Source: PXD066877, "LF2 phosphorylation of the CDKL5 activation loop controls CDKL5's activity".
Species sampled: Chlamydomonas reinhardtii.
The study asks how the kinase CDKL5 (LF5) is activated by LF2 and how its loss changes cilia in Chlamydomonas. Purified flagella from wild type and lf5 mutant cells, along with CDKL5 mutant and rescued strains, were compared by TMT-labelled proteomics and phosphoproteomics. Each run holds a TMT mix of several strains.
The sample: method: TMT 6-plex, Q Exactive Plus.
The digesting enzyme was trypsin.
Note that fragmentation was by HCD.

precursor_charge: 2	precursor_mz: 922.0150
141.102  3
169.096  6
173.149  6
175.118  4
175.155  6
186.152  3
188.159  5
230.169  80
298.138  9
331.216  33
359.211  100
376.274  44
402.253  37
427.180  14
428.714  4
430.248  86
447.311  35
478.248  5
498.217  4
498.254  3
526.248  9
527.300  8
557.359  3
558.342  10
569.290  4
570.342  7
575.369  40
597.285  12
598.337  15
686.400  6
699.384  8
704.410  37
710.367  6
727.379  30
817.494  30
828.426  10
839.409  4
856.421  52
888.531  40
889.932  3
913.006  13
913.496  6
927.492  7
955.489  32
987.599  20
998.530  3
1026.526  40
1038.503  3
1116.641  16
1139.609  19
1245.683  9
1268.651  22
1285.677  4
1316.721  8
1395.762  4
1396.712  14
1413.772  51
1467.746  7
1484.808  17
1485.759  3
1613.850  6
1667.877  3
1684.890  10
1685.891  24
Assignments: 376.274 is y1, 447.311 is y2, 575.369 is y3, 704.410 is y4, 817.494 is y5, 888.531 is y6, 987.599 is y7, 1116.641 is y8, 1245.683 is y9, 1316.721 is y10, 1413.772 is y11, 1484.808 is y12, 359.211 is b1, 430.248 is b2, 527.300 is b3, 598.337 is b4, 727.379 is b5, 856.421 is b6, 955.489 is b7, 1026.526 is b8, 1139.609 is b9, 1268.651 is b10, 1396.712 is b11, 1467.746 is b12, 557.359 is y3-H2O, 558.342 is y3-NH3, 686.400 is y4-H2O, 1395.762 is y11-H2O, 331.216 is a1, 402.253 is a2, 570.342 is a4, 699.384 is a5, 828.426 is a6, 927.492 is a7, 998.530 is a8, 913.006 is precursor-H2O 2+, 913.496 is precursor-NH3 2+, 141.102 is internal AP-CO, 169.096 is internal AP, 298.138 is internal PAE, 427.180 is internal PAEE, 526.248 is internal PAEEV, 597.285 is internal PAEEVA, 230.169 is tag ion
Proposed peptides:
1. (tmt)-EAPAEEVALEQAK(tmt) (99%)
Mods: a TMT 6/10/11-plex tag on the N-terminus and a TMT 6/10/11-plex tag on K13; Chemical formula: C75[13C]8H137N17[15N]2O27; Theoretical neutral mass: 1842.0140 Da; Mass error: +0.8 ppm; Intensity explained: 91%; From protein: PF6 protein (CHLRE_10g434400v5, Q9ATK5); Residues: 211-223; Taxon: Chlamydomonas reinhardtii; Stretches of unproven order: none